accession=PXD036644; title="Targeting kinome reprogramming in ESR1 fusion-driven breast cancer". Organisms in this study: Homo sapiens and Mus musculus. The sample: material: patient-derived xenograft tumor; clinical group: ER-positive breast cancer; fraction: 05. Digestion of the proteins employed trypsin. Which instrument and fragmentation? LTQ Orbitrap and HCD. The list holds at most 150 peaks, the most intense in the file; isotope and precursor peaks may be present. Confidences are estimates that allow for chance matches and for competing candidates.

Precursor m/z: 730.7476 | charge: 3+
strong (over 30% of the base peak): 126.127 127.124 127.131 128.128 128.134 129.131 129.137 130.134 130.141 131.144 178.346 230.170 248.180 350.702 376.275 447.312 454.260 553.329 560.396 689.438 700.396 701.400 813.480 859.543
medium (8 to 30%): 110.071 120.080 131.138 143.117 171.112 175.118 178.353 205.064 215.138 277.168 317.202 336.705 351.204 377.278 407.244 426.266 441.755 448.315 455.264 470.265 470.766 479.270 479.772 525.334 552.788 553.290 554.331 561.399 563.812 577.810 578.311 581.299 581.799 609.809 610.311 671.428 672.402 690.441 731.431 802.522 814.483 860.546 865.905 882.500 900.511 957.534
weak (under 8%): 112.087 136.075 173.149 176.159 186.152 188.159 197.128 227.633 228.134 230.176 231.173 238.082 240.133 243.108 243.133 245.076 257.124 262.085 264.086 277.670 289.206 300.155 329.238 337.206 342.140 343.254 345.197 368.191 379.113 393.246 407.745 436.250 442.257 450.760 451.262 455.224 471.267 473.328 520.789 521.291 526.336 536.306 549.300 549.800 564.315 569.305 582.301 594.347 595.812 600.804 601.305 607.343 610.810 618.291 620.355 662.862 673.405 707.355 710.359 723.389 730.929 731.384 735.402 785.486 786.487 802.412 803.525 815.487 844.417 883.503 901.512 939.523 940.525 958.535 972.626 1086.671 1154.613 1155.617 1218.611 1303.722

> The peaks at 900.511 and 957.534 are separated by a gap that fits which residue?
Difference 57.023, in line with glycine (G) (residue mass 57.021).

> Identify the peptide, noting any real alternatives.
* [+229.1629]-SHVFLSGM[+15.9949]GGLGLEIAK[+229.1629] (99%)

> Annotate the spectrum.
110.071 [immonium H], 120.080 [immonium F], 126.127 [reporter ion], 127.124 [reporter ion], 127.131 [reporter ion], 128.128 [reporter ion], 128.134 [reporter ion], 129.131 [reporter ion], 129.137 [reporter ion], 130.134 [reporter ion], 130.141 [reporter ion], 131.138 [reporter ion], 131.144 [reporter ion], 143.117 [internal GL-CO], 171.112 [internal GL], 205.064 [internal GM[+15.9949]], 215.138 [internal LE-CO], 227.633 [b2++], 228.134 [internal GGL], 230.170 [cleaved tag], 231.173 [cleaved tag isotope], 243.133 [internal LE], 262.085 [internal GM[+15.9949]G], 277.168 [b3++], 277.670 [b3++ isotope], 289.206 [a1+], 300.155 [internal GLE], 317.202 [b1+], 350.702 [b4++], 351.204 [b4++ isotope], 376.275 [y1+], 377.278 [y1+ isotope], 407.244 [b5++], 407.745 [b5++ isotope], 426.266 [a2+], 436.250 [b2-H2O+], 441.755 [b6-H2O++], 442.257 [b6-H2O++ isotope], 447.312 [y2+], 448.315 [y2+ isotope], 450.760 [b6++], 451.262 [b6++ isotope], 454.260 [b2+], 455.264 [b2+ isotope], 470.265 [b7-H2O++], 470.766 [b7-H2O++ isotope], 471.267 [b7-H2O++ 2nd isotope], 479.270 [b7++], 479.772 [b7++ isotope], 525.334 [a3+], 526.336 [a3+ isotope], 552.788 [b8++], 553.290 [b8++ isotope], 553.329 [b3+], 554.331 [b3+ isotope], 560.396 [y3+], 561.399 [y3+ isotope], 581.299 [b9++], 581.799 [b9++ isotope], 582.301 [b9++ 2nd isotope], 600.804 [b10-H2O++], 601.305 [b10-H2O++ isotope], 609.809 [b10++], 610.311 [b10++ isotope], 610.810 [b10++ 2nd isotope], 671.428 [y4-H2O+], 672.402 [a4+], 673.405 [a4+ isotope], 689.438 [y4+], 690.441 [y4+ isotope], 700.396 [b4+], 701.400 [b4+ isotope], 785.486 [a5+], 786.487 [a5+ isotope], 802.522 [y5+], 803.525 [y5+ isotope], 813.480 [b5+], 814.483 [b5+ isotope], 815.487 [b5+ 2nd isotope], 859.543 [y6+], 860.546 [y6+ isotope], 882.500 [b6-H2O+], 883.503 [b6-H2O+ isotope], 900.511 [b6+], 901.512 [b6+ isotope], 939.523 [b7-H2O+], 940.525 [b7-H2O+ isotope], 957.534 [b7+], 958.535 [b7+ isotope], 972.626 [y7+], 1086.671 [y9+], 1154.613 [b10-CH4SO+], 1155.617 [b10-CH4SO+ isotope], 1218.611 [b10+]

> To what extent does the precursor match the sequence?
We calculate m/z 730.7501, so the error is -3.4 ppm.